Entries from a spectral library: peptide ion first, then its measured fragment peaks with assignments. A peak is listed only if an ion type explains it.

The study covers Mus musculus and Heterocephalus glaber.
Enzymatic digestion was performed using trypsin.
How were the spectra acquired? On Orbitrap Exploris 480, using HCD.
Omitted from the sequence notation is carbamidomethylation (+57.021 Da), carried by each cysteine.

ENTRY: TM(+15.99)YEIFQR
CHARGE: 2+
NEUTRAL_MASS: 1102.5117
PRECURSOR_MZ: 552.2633
Peak m/z	Relative	Ion
120.0817	0.13	immonium F
136.0755	0.14	immonium Y
175.1196	0.23	y1
185.0934	0.18	b2-CH4SO
249.0917	0.20	b2
450.2497	0.29	y3
563.3248	0.16	y4
692.3741	0.33	y5
838.4070	0.16	y6-NH3
855.4412	1.00	y6
Match confidence: near certain

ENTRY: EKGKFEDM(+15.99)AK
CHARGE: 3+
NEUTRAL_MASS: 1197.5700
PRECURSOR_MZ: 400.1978
Peak m/z	Relative	Ion
120.0813	0.33	immonium F
129.1022	1.00	y1-H2O
130.0867	0.12	y1-NH3
147.1134	0.13	y1
218.1507	0.09	y2
240.1349	0.10	b2-H2O
297.1571	0.08	b3-H2O
301.1884	0.06	y3-CH4SO
365.1830	0.06	y3
394.1969	0.21	precursor-H2O+++
408.6982	0.08	b7-H2O++
409.1900	0.05	b7-NH3++
416.2139	0.15	y4-CH4SO
425.2520	0.08	b4-H2O
439.2231	0.08	y8-CH4SO++
442.7123	0.05	y7++
471.2206	0.08	y8++
480.2138	0.12	y4
545.2560	0.12	y5-CH4SO
572.3167	0.06	b5-H2O
609.2585	0.16	y5
692.3262	0.18	y6-CH4SO
756.3173	0.23	y6
Match confidence: near certain

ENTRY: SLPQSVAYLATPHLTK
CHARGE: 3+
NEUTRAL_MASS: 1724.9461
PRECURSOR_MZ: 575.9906
Peak m/z	Relative	Ion
110.0714	0.04	immonium H
129.1026	0.05	y1-H2O
136.0759	0.39	immonium Y
147.1135	0.04	y1
159.1135	0.04	int. SV-CO
173.1287	1.00	a2
185.1293	0.02	int. LA
187.1091	0.04	int. SV
198.1237	0.09	int. PQ-CO
201.1237	0.16	b2
216.0974	0.02	int. QS
226.1191	0.34	int. PQ
235.1196	0.10	int. PH
248.1610	0.07	y2
249.6578	0.02	y4++
251.1503	0.04	int. HL
258.1456	0.04	int. SVA
295.1404	0.12	int. PQS-H2O
297.1579	0.03	int. QSV-H2O
298.1831	0.09	y5++
313.1512	0.18	int. PQS
315.1667	0.05	int. QSV
348.7062	0.02	y6++
361.2456	0.10	y3
384.2226	0.05	y7++
407.2056	0.04	int. ATPH
412.2216	0.11	int. PQSV
431.7640	0.03	y8-H2O++
449.2493	0.06	int. TPHL
483.2565	0.24	int. PQSVA
498.3050	0.15	y4
578.3336	0.02	y5-NH3
595.3572	0.66	y5
646.3207	0.36	int. PQSVAY
678.3975	0.04	y6-H2O
696.4049	0.25	y6
749.4327	0.13	y7-H2O
763.4263	0.07	y14++
763.9214	0.09	y14++ 13C
767.4424	0.51	y7
862.5179	0.04	y8-H2O
880.5264	0.20	y8
1025.5861	0.03	y9-H2O
1043.5975	0.17	y9
1096.6156	0.02	y10-H2O
1114.6283	0.16	y10
1213.6959	0.04	y11
1300.7325	0.13	y12
Match confidence: near certain

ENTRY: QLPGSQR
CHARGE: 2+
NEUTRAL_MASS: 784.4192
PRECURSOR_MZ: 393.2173
Peak m/z	Relative	Ion
155.0814	0.01	int. PG
175.1189	0.05	y1
225.1249	0.06	b2-NH3
242.1491	0.09	b2
272.6458	0.13	y5++
370.1747	0.02	int. PGSQ
390.2094	0.02	y3
447.2296	0.11	y4
526.2738	0.02	y5-H2O
527.2562	0.08	y5-NH3
544.2844	1.00	y5
Match confidence: very likely